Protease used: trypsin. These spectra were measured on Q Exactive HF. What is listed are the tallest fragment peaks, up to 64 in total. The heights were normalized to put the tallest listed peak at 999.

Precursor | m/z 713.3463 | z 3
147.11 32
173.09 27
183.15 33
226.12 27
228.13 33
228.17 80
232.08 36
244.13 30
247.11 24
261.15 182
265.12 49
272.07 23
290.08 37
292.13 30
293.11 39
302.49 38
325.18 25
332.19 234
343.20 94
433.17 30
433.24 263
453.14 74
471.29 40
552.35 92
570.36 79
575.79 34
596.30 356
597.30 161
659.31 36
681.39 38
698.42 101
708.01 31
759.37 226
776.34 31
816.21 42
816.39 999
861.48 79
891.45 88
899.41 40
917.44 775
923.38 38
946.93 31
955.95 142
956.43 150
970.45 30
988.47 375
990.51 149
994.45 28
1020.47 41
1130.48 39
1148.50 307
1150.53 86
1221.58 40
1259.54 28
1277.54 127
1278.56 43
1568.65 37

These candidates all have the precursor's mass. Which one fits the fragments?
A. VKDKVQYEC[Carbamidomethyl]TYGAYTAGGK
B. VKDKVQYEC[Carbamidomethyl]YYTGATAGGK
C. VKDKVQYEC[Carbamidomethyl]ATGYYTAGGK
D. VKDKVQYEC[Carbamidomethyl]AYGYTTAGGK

VKDKVQYEC[Carbamidomethyl]ATGYYTAGGK, option C. Ion matches (b and y): 18 for A, 17 for B, 22 for C and 19 for D.

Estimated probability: 0.99
Ion assignments: y1 (147.11), AT internal (173.09), VQ internal (228.13), b2 (228.17), C[Carbamidomethyl]A internal (232.08), y3-NH3 (244.13), YT-H2O internal (247.11), y3 (261.15), YT internal (265.12), EC[Carbamidomethyl]-H2O internal (272.07), EC[Carbamidomethyl] internal (290.08), QY internal (292.13), YE internal (293.11), b3-H2O (325.18), y4 (332.19), b3 (343.20), y5 (433.24), YEC[Carbamidomethyl] internal (453.14), b4 (471.29), b5-H2O (552.35), b5 (570.36), b9++ (575.79), y6 (596.30), b6-NH3 (681.39), b6 (698.42), y7 (759.37), y8 (816.39), b7 (861.48), y9-H2O (899.41), y9 (917.44), y17-H2O++ (946.93), y17++ (955.95), y10-H2O (970.45), y10 (988.47), b8 (990.51), y11-H2O (1130.48), y11 (1148.50), b10 (1221.58), y12-H2O (1259.54), y12 (1277.54), y14 (1568.65)